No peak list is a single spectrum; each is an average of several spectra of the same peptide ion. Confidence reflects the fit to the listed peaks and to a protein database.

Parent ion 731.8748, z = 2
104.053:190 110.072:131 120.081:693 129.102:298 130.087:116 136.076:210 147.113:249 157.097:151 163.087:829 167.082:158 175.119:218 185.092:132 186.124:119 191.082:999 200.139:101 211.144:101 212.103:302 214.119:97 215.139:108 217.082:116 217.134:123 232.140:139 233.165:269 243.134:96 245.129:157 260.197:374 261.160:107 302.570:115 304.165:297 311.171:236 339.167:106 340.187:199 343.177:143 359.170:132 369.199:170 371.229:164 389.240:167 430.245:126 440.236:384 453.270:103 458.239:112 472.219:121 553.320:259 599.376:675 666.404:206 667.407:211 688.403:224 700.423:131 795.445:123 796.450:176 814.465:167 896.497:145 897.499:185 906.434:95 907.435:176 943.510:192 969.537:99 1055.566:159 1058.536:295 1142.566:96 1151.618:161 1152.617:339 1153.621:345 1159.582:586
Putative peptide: [+43.0058]-FITDENTPLELK [99%]
Modified residues: carbamylation on the N-terminus
Molecular formula: C65H103N15O23
Bonds covered: 10 of 11
Residues the ladder does not order: P8-L9
Annotated peaks: 120.081: Imm-F | 129.102: y_1-H2O | 130.087: y_1-NH3 | 147.113: y_1 | 163.087: a_1 | 191.082: b_1 | 211.144: int PL | 215.139: int IT | 217.082: int TD | 243.134: int LE | 260.197: y_2 | 304.165: b_2 | 340.187: int PLE | 371.229: y_3-H2O | 389.240: y_3 | 453.270: int PLEL | 599.376: y_5 | 700.423: y_6 | 796.450: y_7-H2O | 814.465: y_7 | 943.510: y_8 | 1058.536: y_9 | 1142.566: y_10-NH3 | 1159.582: y_10

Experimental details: Biological source: Escherichia coli. Peptides were fragmented with HCD.